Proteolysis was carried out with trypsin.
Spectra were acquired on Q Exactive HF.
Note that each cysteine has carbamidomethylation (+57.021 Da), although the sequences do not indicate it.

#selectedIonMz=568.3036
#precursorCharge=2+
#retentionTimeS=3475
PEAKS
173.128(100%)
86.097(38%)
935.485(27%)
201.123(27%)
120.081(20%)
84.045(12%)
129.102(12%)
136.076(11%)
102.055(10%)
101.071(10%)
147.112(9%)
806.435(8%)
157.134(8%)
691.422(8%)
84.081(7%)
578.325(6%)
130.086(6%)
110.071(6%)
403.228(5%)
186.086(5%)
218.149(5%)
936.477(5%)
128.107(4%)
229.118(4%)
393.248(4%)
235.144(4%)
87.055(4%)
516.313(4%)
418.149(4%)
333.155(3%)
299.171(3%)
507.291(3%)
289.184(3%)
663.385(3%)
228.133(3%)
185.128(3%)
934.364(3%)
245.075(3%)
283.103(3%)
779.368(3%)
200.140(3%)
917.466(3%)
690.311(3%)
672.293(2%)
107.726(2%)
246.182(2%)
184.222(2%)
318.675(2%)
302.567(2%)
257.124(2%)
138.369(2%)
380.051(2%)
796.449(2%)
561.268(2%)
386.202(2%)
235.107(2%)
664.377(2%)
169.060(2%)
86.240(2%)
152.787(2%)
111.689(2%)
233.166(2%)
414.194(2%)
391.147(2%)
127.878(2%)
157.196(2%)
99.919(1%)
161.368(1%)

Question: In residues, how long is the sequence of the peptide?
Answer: The peptide is 10 residues long.

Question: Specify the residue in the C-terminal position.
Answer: K = lysine.

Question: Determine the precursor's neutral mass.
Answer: (m/z − 1.00728) × 2 = 1134.593 Da.

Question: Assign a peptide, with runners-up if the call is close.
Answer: TVEDLANFVK [99%]

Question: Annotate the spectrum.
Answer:
| m/z | ion |
|---|---|
| 173.128 | a2 |
| 86.097 | imm. L/I |
| 935.485 | y8 |
| 201.123 | b2 |
| 120.081 | imm. F |
| 84.045 | imm. E-H2O |
| 129.102 | y1-H2O |
| 102.055 | imm. E |
| 147.112 | y1 |
| 806.435 | y7 |
| 157.134 | int LA-CO |
| 691.422 | y6 |
| 84.081 | imm. K-NH3 |
| 578.325 | y5 |
| 130.086 | y1-NH3 |
| 186.086 | int AN |
| 229.118 | int VE |
| 393.248 | y3 |
| 87.055 | imm. N |
| 333.155 | int ANF |
| 299.171 | int LAN |
| 507.291 | y4 |
| 185.128 | int LA |
| 245.075 | int ED |
| 917.466 | y8-H2O |
| 246.182 | y2 |
| 414.194 | int DLAN |

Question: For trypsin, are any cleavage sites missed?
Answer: The peptide contains none.

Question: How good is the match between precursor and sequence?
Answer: The theoretical m/z is 568.3033, which gives an error of +0.5 ppm.

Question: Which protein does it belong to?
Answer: Protein disulfide-isomerase (ASPBRDRAFT_191653, A0A1L9UUR7), residues 457 to 466.